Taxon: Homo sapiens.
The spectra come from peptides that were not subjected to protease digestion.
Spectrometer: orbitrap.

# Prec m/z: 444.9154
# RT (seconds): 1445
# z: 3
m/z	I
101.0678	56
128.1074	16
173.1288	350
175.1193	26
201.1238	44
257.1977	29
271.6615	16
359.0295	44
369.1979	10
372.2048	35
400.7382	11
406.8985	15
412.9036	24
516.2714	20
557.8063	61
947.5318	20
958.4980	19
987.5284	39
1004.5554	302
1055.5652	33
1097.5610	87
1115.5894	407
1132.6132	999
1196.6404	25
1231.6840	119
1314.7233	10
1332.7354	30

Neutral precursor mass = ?
1331.724 Da, which is the difference m/z − 1.00728 multiplied by 3.

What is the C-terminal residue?
R (arginine).

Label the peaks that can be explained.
{"a(2)": 173.1288, "y(1)": 175.1193, "b(2)": 201.1238, "y(3)": 369.1979, "y(6)++": 400.7382, "y(4)": 516.2714, "y(7)": 947.5318, "y(8)-NH3": 987.5284, "y(8)": 1004.5554, "y(9)-NH3": 1115.5894, "y(9)": 1132.6132, "y(10)": 1231.6840, "parent": 1332.7354}

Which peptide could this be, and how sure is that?
1. TVQGFKRFHGR (confidence 0.99)

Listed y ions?
y1, y3, y4, y6, y7, y8, y9 and y10.

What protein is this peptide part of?
Heat shock 70 kDa protein 4 (HSPA4, P34932), residues 63 to 73.